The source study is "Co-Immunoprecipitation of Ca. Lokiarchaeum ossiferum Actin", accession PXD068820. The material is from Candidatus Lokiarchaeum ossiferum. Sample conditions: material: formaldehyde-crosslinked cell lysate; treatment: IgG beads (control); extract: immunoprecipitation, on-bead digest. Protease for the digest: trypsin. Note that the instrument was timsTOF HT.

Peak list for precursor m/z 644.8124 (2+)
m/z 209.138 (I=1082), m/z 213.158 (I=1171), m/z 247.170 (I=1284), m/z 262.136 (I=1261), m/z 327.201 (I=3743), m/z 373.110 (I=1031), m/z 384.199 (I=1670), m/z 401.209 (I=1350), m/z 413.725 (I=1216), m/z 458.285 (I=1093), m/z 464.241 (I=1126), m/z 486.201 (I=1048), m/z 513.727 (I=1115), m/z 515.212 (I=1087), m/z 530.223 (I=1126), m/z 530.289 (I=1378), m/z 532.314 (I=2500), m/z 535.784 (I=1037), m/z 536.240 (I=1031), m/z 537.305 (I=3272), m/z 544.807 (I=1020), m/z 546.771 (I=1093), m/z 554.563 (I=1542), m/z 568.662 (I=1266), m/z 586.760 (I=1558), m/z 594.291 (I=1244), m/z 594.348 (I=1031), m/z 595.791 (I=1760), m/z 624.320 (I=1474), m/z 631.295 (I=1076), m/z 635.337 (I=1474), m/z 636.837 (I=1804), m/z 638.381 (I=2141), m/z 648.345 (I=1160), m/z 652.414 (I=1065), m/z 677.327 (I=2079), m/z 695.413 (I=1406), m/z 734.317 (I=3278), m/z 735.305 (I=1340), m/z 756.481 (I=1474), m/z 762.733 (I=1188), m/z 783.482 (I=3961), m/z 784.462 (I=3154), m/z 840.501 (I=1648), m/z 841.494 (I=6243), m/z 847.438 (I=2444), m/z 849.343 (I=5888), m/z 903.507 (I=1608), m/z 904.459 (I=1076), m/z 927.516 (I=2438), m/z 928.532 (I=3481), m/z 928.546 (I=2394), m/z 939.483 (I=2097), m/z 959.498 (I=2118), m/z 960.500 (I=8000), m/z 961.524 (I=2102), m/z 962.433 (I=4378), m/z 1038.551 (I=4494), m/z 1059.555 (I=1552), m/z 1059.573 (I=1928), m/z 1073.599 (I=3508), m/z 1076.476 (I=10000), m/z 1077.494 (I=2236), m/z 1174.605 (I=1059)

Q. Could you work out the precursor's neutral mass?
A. Evaluating 2 × (m/z − 1.00728) gives 1287.610 Da.

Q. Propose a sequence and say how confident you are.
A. VLNLDDDEIDK
Confidence in the match: very high

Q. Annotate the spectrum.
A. 213.158: b2+ | 262.136: y2+ | 327.201: b3+ | 530.223: y9-NH3++ | 537.305: b5-H2O+ | 586.760: y10-NH3++ | 734.317: y6+ | 849.343: y7+ | 962.433: y8+ | 1076.476: y9+

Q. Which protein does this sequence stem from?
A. Trehalose/maltose import ATP-binding protein MalK (NEF87_002474, A0ABY6HUG6), residues 123 to 133.

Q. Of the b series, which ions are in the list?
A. b2 and b3.

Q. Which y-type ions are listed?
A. y2, y6, y7, y8 and y9.